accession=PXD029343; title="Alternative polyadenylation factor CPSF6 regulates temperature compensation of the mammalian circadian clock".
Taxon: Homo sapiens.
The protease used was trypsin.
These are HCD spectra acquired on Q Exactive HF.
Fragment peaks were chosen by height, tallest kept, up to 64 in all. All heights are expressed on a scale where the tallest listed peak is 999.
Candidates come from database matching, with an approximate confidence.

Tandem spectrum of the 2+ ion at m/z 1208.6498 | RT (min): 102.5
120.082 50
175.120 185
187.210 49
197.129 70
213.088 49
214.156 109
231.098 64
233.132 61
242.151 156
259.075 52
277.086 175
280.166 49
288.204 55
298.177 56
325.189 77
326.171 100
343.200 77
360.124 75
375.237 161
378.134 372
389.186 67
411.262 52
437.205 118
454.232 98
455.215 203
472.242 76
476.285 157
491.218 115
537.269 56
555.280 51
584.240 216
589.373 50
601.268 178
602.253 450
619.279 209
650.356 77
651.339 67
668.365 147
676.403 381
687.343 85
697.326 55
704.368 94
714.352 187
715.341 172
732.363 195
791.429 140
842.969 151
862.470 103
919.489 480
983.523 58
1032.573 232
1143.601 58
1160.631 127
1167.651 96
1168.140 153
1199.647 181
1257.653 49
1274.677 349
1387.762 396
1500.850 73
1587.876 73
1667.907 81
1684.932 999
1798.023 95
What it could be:
  QLTEM(+15.99)LPSILNQLGADSLTSLR [99%]
Modified residues: oxidation on M5 | Elemental formula: C103H178N28O36S | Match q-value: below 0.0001 | From protein: Transcription factor BTF3 (BTF3, P20290) | Taxon: Homo sapiens | Measured neutral mass: 2415.285 Da
Peak labels: 175.120 = y1, 288.204 = y2, 375.237 = y3, 476.285 = y4, 589.373 = y5, 676.403 = y6, 791.429 = y7, 862.470 = y8, 919.489 = y9, 1032.573 = y10, 1160.631 = y11, 1274.677 = y12, 1387.762 = y13, 1500.850 = y14, 1587.876 = y15, 1684.932 = y16, 842.969 = y16++, 1798.023 = y17, 242.151 = b2, 343.200 = b3, 472.242 = b4, 619.279 = b5, 732.363 = b6, 1143.601 = y11-NH3, 1257.653 = y12-NH3, 1667.907 = y16-NH3, 325.189 = b3-H2O, 326.171 = b3-NH3, 454.232 = b4-H2O, 455.215 = b4-NH3, 555.280 = b5-CH4SO, 601.268 = b5-H2O, 602.253 = b5-NH3, 668.365 = b6-CH4SO, 714.352 = b6-H2O, 715.341 = b6-NH3, 214.156 = a2, 704.368 = a6, 1199.647 = precursor-H2O++, 213.088 = int TE-H2O, 231.098 = int TE, 259.075 = int EM(+15.99)-H2O, 277.086 = int EM(+15.99), 280.166 = int LPS-H2O, 298.177 = int LPS, 360.124 = int TEM(+15.99)-H2O, 378.134 = int TEM(+15.99), 411.262 = int LPSI, 491.218 = int LTEM(+15.99)